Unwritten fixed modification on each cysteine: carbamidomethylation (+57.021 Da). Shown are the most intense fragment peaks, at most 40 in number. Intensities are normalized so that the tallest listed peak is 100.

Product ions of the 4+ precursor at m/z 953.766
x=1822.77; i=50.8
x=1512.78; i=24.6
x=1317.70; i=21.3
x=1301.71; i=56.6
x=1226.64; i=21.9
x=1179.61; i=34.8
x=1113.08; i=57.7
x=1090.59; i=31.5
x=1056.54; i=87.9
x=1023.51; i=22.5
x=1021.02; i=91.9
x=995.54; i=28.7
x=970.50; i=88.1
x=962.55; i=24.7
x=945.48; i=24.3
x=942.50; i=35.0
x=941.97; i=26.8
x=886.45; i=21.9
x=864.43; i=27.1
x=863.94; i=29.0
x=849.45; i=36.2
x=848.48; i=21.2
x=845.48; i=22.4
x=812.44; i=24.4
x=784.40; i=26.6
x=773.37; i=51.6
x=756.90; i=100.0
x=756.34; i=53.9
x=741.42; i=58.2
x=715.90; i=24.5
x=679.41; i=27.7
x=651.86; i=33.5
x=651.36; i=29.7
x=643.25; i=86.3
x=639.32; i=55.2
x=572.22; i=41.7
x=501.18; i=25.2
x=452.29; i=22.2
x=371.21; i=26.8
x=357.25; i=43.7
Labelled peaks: y_7 at 773.37; y_8 +L at 886.45; y_9 +H at 1023.51; y_11 +GV at 1179.61; y_14 +PVH at 1512.78; y_14^2 at 756.90; y_16^2 +VD at 863.94; y_19^2 +GGV at 970.50; y_20^2 +T at 1021.02; y_21^2 +A at 1056.54; y_22^2 +L at 1113.08; y_24^2 +VQ at 1226.64; y_7-NH3 at 756.34; int. PLLQ at 452.29; int. PLLQVQ at 679.41
Proposed peptide: GLVPQNEGLPLLQVQLATGGVVDPVHGVHLPQAAACR with an M+1 precursor 80%
Neutral mass: 3811.035 Da (M+1 peak)

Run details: Organism(s): Homo sapiens. Sample details: material: colon mucosal biopsy (sigmoid colon); clinical group: healthy; treatment: snap frozen; time: 0 min before stabilization; method: label-free nanoLC-MS/MS, Q Exactive Plus, positive HCD. Digest: trypsin. MS/MS fragmentation: HCD.